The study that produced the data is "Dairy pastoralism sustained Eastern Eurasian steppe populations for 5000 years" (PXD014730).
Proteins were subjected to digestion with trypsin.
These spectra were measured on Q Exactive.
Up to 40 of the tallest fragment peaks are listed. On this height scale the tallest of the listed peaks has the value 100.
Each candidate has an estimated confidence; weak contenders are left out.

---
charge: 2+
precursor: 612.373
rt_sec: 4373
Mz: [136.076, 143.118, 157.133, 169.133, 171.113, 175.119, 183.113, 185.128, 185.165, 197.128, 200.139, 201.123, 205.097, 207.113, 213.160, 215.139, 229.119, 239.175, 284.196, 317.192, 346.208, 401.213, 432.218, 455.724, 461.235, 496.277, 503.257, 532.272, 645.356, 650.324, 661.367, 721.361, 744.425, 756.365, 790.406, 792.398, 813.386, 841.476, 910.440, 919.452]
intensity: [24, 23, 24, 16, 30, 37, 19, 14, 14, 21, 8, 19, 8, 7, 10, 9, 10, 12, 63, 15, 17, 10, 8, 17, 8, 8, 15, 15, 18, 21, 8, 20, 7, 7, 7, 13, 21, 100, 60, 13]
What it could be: {"GLLVPVIAN[Deamidated]AGAK": "99%"}
Mods: deamidation on N9 | Molecular formula: C56H98N14O16 | Share of listed intensity explained: 41% | Cleavages seen: 8 of 12 | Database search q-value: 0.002 | Order not shown by the fragments: G1-L2, A10-K13
Fragment matches: y4 = 346.208; y5 +N[Deamidated] = 461.235; y6 +A = 532.272; y7 +I = 645.356; y8 +V = 744.425; y9 +P = 841.476; b2 +GL = 171.113; b3 +L = 284.196; y2-H2O = 200.139; y2-NH3 = 201.123; a2 = 143.118; internal PVIAN[Deamidated] = 496.277